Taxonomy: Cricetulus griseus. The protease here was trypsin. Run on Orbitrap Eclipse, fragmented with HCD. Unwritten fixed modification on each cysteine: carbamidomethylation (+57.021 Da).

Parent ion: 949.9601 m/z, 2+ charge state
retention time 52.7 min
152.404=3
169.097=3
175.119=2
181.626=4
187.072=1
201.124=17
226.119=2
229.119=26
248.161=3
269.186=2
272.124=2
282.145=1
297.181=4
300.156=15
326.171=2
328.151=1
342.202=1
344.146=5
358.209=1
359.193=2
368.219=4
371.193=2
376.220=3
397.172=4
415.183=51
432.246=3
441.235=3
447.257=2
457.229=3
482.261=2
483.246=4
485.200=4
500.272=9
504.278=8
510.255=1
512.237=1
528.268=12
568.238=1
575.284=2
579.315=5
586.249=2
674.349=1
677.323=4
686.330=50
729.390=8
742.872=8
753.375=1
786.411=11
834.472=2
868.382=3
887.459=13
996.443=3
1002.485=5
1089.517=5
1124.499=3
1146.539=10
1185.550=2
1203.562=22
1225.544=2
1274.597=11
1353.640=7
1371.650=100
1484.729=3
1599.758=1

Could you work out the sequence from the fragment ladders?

Precursor record: m/z 949.9601 | charge 2+ | neutral mass 1897.906 Da.

Starting from water plus a proton (19.018), the y series reads from the C-terminus:
y2 248.161: +229.143 = a gap (could be K + T, in either order)
y3 376.220: +128.059 = Q
y4 447.257: +71.037 = A
y5 504.278: +57.021 = G
y7 729.390: +225.112 = a gap (could be P + Q, in either order)
y8 786.411: +57.021 = G
y9 887.459: +101.048 = T
y10 1002.485: +115.026 = D
y11 1089.517: +87.032 = S
y12 1146.539: +57.022 = G
y13 1203.562: +57.023 = G
y14 1274.597: +71.035 = A
y15 1371.650: +97.053 = P
y16 1484.729: +113.079 = L/I
y17 1599.758: +115.029 = D
Last y ion to MH+: 299.15 = a gap (could be L/I + W, in either order)

b series read N-terminus first; origin at a proton (1.007):
b2 229.119: +228.112 = a gap (could be D + L/I, or E + V, or M + P, in either order)
b3 300.156: +71.037 = A
b4 415.183: +115.027 = D
b5 528.268: +113.085 = L/I
b? 753.375: +225.107 = a gap (could be P + Q, in either order)

These steps get as far as <228.112>ADLPAGGSDTG<225.112>GAQ<229.143>, leaving the gaps open. Read L as L or I.

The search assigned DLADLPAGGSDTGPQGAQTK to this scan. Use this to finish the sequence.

Gap 228.112 -> DL (228.111)
Gap 225.112 -> PQ (225.111)
Gap 229.143 -> TK (229.143)
Calculated mass 1897.902 Da; observed 1897.906 Da.

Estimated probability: 99%
Fragment ions: 169.097 -> internal-PA | 187.072 -> internal-AD | 201.124 -> a2 | 226.119 -> internal-PQ | 229.119 -> b2 | 248.161 -> y2 | 282.145 -> b3-H2O | 300.156 -> b3 | 326.171 -> internal-DLP | 358.209 -> y3-H2O | 359.193 -> y3-NH3 | 376.220 -> y3 | 397.172 -> b4-H2O | 415.183 -> b4 | 447.257 -> y4 | 485.200 -> internal-PAGGSD | 500.272 -> a5 | 504.278 -> y5 | 510.255 -> b5-H2O | 528.268 -> b5 | 677.323 -> y15-H2O++ | 686.330 -> y15++ | 729.390 -> y7 | 742.872 -> y16++ | 753.375 -> b8 | 786.411 -> y8 | 887.459 -> y9 | 1002.485 -> y10 | 1089.517 -> y11 | 1146.539 -> y12 | 1185.550 -> y13-H2O | 1203.562 -> y13 | 1274.597 -> y14 | 1353.640 -> y15-H2O | 1371.650 -> y15 | 1484.729 -> y16 | 1599.758 -> y17